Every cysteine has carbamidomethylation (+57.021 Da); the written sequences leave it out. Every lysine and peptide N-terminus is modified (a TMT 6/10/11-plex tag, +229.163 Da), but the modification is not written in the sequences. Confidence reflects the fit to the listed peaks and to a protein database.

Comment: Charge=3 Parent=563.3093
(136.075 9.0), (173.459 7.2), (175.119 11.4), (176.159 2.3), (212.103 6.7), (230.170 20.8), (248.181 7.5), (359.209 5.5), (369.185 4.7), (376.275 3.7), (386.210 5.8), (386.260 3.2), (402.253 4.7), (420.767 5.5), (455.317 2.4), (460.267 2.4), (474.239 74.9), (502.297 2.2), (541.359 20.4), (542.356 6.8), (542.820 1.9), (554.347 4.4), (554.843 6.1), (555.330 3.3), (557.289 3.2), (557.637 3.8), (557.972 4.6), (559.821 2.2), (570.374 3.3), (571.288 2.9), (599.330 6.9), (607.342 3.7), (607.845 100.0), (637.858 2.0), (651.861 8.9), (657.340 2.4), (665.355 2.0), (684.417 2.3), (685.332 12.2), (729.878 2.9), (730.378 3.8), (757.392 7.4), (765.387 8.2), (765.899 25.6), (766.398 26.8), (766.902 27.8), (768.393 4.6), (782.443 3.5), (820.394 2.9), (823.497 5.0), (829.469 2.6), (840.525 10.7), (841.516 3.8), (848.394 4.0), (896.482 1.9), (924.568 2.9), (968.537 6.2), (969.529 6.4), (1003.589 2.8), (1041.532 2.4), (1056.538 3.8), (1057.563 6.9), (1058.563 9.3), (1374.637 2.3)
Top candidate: EDPNYPKPNR
Certainty: 99%
Modifications: only the fixed ones; Calculated monoisotopic mass: 1686.9095 Da; Error: -2.0 ppm; Backbone bonds with an ion: 7 of 9; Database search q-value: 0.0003
Fragment matches:
(136.075 9.0) = Y immonium, (173.459 7.2) = ?, (175.119 11.4) = y1, (176.159 2.3) = ?, (212.103 6.7) = PN internal, (230.170 20.8) = cleaved tag, (248.181 7.5) = ?, (359.209 5.5) = b1, (369.185 4.7) = y3-NH3, (376.275 3.7) = ?, (386.210 5.8) = y3, (386.260 3.2) = ?, (402.253 4.7) = ?, (420.767 5.5) = y5++, (455.317 2.4) = PK internal, (460.267 2.4) = ?, (474.239 74.9) = b2, (502.297 2.2) = y6++, (541.359 20.4) = ?, (542.356 6.8) = ?, (542.820 1.9) = ?, (554.347 4.4) = ?, (554.843 6.1) = ?, (555.330 3.3) = ?, (557.289 3.2) = ?, (557.637 3.8) = p-NH3+++, (557.972 4.6) = p-NH3+++ M+1, (559.821 2.2) = ?, (570.374 3.3) = ?, (571.288 2.9) = b3, (599.330 6.9) = y8-NH3++, (607.342 3.7) = ?, (607.845 100.0) = y8++, (637.858 2.0) = ?, (651.861 8.9) = b7++, (657.340 2.4) = a4, (665.355 2.0) = y9++, (684.417 2.3) = ?, (685.332 12.2) = b4, (729.878 2.9) = ?, (730.378 3.8) = ?, (757.392 7.4) = b9++, (765.387 8.2) = ?, (765.899 25.6) = ?, (766.398 26.8) = ?, (766.902 27.8) = ?, (768.393 4.6) = ?, (782.443 3.5) = ?, (820.394 2.9) = ?, (823.497 5.0) = y5-NH3, (829.469 2.6) = ?, (840.525 10.7) = y5, (841.516 3.8) = ?, (848.394 4.0) = b5, (896.482 1.9) = ?, (924.568 2.9) = ?, (968.537 6.2) = ?, (969.529 6.4) = ?, (1003.589 2.8) = y6, (1041.532 2.4) = ?, (1056.538 3.8) = ?, (1057.563 6.9) = ?, (1058.563 9.3) = ?, (1374.637 2.3) = ?

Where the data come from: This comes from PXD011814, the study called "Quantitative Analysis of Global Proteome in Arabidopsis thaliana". This sample is of Arabidopsis thaliana origin. Sample conditions: material: seedling. Proteins were proteolysed with trypsin. Fragmentation was carried out by HCD, with Q Exactive as the instrument.